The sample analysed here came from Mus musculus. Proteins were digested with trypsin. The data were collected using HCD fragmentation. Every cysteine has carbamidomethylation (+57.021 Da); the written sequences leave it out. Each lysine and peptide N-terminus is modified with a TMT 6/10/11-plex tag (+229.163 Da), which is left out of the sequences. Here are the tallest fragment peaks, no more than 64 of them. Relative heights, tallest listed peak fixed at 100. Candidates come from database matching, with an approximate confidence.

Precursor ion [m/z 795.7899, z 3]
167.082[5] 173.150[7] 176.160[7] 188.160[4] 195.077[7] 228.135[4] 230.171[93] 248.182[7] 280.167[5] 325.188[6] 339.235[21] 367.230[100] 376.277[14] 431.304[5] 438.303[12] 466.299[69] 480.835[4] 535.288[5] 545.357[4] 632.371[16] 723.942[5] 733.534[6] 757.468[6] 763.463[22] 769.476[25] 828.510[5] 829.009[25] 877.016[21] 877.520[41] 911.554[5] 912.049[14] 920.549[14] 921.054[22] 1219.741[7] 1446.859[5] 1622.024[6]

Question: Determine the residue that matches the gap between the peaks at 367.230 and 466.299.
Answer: Observed difference: 99.069. Matching residue: valine (V). Residue mass: 99.068.

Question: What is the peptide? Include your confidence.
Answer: HVPS[Phospho]PLNLEEVQKK
ID confidence: firm

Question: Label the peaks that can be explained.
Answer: 228.135 (int(LN)) | 230.171 (tag ion) | 325.188 (int(PLN)) | 339.235 (a1) | 367.230 (b1) | 376.277 (y1) | 431.304 (y3(2+)) | 438.303 (a2) | 466.299 (b2) | 480.835 (y4(2+)) | 545.357 (y5(2+)) | 632.371 (b4-98) | 733.534 (y2) | 828.510 (y10(2+)) | 911.554 (y12-98(2+))

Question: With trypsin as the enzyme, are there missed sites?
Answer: 1, on the C-terminal side of K13.

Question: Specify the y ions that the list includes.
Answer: y1, y2, y3, y4, y5 and y10.

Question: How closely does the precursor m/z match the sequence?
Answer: m/z calculated: 795.7885. Resulting error: +1.7 ppm.

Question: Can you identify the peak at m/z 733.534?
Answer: Identity of m/z 733.534: y2 - the last 2 residues (KK), charge 1+.